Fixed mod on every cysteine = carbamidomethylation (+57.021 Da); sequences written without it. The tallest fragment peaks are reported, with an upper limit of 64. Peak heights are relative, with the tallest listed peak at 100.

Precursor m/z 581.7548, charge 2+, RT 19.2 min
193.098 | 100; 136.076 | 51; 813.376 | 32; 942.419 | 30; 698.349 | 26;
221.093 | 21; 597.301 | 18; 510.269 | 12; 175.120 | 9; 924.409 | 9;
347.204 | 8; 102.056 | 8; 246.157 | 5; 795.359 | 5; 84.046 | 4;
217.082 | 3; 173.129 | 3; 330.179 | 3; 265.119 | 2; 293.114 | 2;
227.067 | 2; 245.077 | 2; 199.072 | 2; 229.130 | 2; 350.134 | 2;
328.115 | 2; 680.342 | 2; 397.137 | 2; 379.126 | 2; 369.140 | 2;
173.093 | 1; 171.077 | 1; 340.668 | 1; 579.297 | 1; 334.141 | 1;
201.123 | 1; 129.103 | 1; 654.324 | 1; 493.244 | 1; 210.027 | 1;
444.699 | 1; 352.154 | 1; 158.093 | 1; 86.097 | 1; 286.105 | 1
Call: GYEDTSYTAR (99%)
Formula: C49H71N13O20
Calculated monoisotopic mass: 1161.4938 Da
Share of listed intensity explained: 95%
Cleavages seen: 8 of 9
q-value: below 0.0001
Protein match: CobW/HypB/UreG nucleotide-binding domain-containing protein (FUG_LOCUS89411, A0A2H3HSX5)
Protein's organism: Gibberella zeae
Residues whose order the peaks leave open: G1-Y2
Peaks accounted for:
193.098 | 100 a2; 136.076 | 51 immonium Y; 813.376 | 32 y7; 942.419 | 30 y8; 698.349 | 26 y6;
221.093 | 21 b2; 597.301 | 18 y5; 510.269 | 12 y4; 175.120 | 9 y1; 924.409 | 9 y8-H2O;
347.204 | 8 y3; 102.056 | 8 immonium E; 246.157 | 5 y2; 795.359 | 5 y7-H2O; 84.046 | 4 immonium E-H2O;
217.082 | 3 DT internal; 173.129 | 3 none; 330.179 | 3 y3-NH3; 265.119 | 2 YT internal; 293.114 | 2 YE internal;
227.067 | 2 ED-H2O internal; 245.077 | 2 ED internal; 199.072 | 2 DT-H2O internal; 229.130 | 2 y2-NH3; 350.134 | 2 b3;
328.115 | 2 none; 680.342 | 2 y6-H2O; 397.137 | 2 none; 379.126 | 2 none; 369.140 | 2 none;
173.093 | 1 TA internal; 171.077 | 1 none; 340.668 | 1 none; 579.297 | 1 none; 334.141 | 1 TSY-H2O internal;
201.123 | 1 none; 129.103 | 1 none; 654.324 | 1 none; 493.244 | 1 y4-NH3; 210.027 | 1 none;
444.699 | 1 none; 352.154 | 1 TSY internal; 158.093 | 1 y1-NH3; 86.097 | 1 none; 286.105 | 1 none

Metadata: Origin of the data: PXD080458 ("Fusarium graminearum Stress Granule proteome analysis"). Taxon: Fusarium graminearum. Recorded for this sample: extract: stress granule-enriched fraction. Digestion enzyme: trypsin. Tandem mass spectra were obtained on Q Exactive.